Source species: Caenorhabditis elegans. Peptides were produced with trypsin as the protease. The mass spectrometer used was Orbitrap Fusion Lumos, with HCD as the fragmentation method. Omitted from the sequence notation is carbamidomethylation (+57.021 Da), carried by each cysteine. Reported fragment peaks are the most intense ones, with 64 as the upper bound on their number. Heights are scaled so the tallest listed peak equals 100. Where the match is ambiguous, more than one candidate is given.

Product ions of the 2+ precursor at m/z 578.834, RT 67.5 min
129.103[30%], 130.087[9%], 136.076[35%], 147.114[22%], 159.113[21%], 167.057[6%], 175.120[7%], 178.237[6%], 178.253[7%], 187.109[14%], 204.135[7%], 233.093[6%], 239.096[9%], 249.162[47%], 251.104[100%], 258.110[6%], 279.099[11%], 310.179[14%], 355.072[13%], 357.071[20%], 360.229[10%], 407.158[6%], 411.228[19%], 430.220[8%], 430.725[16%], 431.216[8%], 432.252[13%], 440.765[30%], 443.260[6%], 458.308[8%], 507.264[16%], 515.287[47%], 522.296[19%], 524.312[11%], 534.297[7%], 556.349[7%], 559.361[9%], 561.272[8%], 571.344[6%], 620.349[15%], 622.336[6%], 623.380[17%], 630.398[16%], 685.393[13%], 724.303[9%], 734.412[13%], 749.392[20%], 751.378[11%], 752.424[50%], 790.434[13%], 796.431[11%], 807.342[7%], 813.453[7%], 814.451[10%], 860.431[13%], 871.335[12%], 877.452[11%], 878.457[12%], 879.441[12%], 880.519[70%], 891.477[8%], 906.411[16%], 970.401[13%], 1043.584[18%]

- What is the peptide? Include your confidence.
  LYKEVITYK
Confidence: high
Could also be: -

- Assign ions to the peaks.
  880.52  y7
752.42  y6
249.16  a2
136.08  imm Y
440.77  y7++
129.10  y1-H2O
147.11  y1
411.23  y3
522.30  y8++
1043.58  y8
623.38  y5
310.18  y2
734.41  y6-H2O
432.25  y7-NH3++
524.31  y4
130.09  y1-NH3
534.30  b4
Likely interfering peptide: DYQELM[Oxidation]NVK, charge 2, m/z 578.27; its peaks: b2 279.10, y3 360.23, b3 407.16, y4 507.26, y5 620.35, y6 749.39, y7 877.45